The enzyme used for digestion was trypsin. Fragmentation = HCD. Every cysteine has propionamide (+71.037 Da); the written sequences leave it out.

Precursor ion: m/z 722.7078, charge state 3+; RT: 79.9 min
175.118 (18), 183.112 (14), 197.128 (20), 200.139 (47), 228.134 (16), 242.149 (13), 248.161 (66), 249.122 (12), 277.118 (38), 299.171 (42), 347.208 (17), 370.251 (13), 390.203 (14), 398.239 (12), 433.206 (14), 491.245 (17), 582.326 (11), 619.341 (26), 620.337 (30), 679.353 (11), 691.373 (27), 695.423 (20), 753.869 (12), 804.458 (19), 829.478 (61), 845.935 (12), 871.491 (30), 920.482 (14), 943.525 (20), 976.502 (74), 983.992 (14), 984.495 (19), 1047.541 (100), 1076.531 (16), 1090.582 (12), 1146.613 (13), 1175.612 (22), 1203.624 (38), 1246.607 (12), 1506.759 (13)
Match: AKFEIATGEEFNPIKQDTK [0.99]
Elemental formula: C97H152N24O32
Calculated mass: 2165.1004 Da
Intensity explained: 38%
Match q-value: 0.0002
Protein: inorganic diphosphatase (PANT1444_LOCUS18745, A0A7S0HZZ9)
Order taken from the database: A1-K2, I5-A6, T7-E10, P13-I14, Q16-D17, T18-K19
Marked peaks: 183.11 (b2-NH3+); 200.14 (b2+); 248.16 (y2+); 347.21 (b3+); 390.20 (internal-FEI); 491.25 (y4+); 582.33 (internal-PIKQD); 619.34 (y5+); 753.87 (y13++); 829.48 (y7+); 845.94 (y15++); 943.53 (y8+); 983.99 (y17++); 984.50 (y17++ iso1); 1076.53 (b10+); 1090.58 (y9+)